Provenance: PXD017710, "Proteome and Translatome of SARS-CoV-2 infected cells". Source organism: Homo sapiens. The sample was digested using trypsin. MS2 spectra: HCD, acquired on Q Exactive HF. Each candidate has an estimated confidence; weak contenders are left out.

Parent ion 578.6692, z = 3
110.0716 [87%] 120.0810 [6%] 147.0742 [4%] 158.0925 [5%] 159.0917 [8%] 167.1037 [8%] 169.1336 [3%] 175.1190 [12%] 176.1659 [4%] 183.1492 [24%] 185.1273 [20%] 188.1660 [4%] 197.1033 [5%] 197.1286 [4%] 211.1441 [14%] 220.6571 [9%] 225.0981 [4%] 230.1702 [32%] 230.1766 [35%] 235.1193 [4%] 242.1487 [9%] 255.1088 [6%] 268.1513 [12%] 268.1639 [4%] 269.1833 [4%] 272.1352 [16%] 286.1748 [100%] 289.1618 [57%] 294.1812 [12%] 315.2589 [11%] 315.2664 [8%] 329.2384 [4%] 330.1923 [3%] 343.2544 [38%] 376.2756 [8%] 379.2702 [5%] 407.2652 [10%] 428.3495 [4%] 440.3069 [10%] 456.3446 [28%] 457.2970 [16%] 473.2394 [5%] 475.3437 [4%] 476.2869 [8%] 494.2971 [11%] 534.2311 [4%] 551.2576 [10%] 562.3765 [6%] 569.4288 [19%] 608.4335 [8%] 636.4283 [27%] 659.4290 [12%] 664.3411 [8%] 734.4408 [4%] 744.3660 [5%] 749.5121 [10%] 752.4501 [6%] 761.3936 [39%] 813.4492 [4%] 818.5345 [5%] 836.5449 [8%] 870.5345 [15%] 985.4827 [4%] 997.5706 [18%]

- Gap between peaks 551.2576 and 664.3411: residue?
  Gap of 113.0835 observed, consistent with residue mass 113.0841 for leucine or isoleucine (L/I).

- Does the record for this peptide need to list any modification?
  Yes, the peptide is modified: a TMT 6/10/11-plex tag on the N-terminus.

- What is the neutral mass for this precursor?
  With 1.00728 as the proton mass, (m/z − 1.00728) × 3 = 1732.986 Da.

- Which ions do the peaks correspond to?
  y1+ +R	175.1190
y2+ +N	289.1618
y4+ +FD	551.2576
y5+ +I	664.3411
y6+ +P	761.3936
y8+ +SH	985.4827
b1+ +(tmt)-L	343.2544
b2+ +P	440.3069
b4+ +PV	636.4283
b5+ +L	749.5121
b6+ +S	836.5449
y1-NH3+	158.0925
y2-NH3+	272.1352
y4-NH3+	534.2311
y6-NH3+	744.3660
b6-H2O+	818.5345
a1+	315.2589
a4+	608.4335
int PV-CO	169.1336
int PI-CO	183.1492
int SH-CO	197.1033
int PV	197.1286
int PI	211.1441
int SH	225.0981
int HP	235.1193
int PPV	294.1812
int PPVL	407.2652
int PIFD	473.2394
int PPVLS	494.2971
immonium H	110.0716
immonium F	120.0810
intact tag	230.1702

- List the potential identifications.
  (tmt)-LPPVLSHPIFDNR (0.99)

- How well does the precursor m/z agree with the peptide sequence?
  The calculated m/z is 578.6682, so the error is +1.8 ppm.